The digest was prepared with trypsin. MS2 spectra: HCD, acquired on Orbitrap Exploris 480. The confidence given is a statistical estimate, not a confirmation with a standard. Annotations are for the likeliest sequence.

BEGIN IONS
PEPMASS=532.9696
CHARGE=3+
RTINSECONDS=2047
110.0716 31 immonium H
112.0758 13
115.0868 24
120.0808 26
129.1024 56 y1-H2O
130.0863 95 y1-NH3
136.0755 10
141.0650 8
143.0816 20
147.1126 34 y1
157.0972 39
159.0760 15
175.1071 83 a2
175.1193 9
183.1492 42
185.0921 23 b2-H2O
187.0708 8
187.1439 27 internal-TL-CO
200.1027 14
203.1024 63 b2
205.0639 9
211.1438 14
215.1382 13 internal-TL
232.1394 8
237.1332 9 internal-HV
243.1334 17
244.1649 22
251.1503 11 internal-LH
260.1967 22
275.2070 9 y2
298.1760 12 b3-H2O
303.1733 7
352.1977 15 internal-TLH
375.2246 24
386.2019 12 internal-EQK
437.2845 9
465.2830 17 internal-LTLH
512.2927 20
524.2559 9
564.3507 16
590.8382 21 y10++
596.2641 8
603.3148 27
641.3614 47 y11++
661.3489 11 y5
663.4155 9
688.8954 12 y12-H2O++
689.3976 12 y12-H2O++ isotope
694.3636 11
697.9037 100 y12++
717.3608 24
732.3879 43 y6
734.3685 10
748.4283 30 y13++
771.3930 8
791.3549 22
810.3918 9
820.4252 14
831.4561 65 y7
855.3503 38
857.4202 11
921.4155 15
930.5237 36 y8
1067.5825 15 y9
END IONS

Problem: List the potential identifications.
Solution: TTLTLHVVAEEQKK
Probability correct: 0.99
Runners-up: n/a

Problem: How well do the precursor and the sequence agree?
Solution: The theoretical value, m/z 532.9700, yields a relative error of -0.8 ppm.

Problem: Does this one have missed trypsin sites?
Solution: Cleavage was missed after K13, for a total of 1.

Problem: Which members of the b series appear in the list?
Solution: b2.

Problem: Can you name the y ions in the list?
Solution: y1, y2, y5, y6, y7, y8, y9, y10, y11, y12 and y13.